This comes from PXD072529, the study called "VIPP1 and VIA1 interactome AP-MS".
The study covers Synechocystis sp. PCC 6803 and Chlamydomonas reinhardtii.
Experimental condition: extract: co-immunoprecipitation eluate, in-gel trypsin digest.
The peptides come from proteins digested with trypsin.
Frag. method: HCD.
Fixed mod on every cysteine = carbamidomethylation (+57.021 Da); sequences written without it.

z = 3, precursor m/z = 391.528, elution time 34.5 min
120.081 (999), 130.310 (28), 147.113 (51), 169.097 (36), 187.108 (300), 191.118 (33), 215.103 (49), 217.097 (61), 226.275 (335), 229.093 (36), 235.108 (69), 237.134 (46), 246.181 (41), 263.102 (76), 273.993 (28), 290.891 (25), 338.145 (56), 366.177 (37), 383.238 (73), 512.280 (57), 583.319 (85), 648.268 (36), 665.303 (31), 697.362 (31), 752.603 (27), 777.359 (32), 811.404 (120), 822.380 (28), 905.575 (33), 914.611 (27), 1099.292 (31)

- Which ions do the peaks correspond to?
  147.113: y1 +K | 246.181: y2 +V | 383.238: y3 +H | 512.280: y4 +E | 583.319: y5 +A | 697.362: y6 +N | 811.404: y7 +N | 263.102: b2 +FD | 235.108: a2 | 187.108: int(DV-CO) | 215.103: int(DV) | 229.093: int(NN) | 237.134: int(HV) | 338.145: int(AEH) | 366.177: int(EHV) | 120.081: imm F

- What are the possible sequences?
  {"FDVNNAEHVK": 0.99}

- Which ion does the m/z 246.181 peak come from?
  Peak m/z 246.181 -> y2: the last 2 residues (VK), charge 1+.

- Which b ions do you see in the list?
  b2.

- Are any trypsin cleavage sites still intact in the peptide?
  No missed cleavages.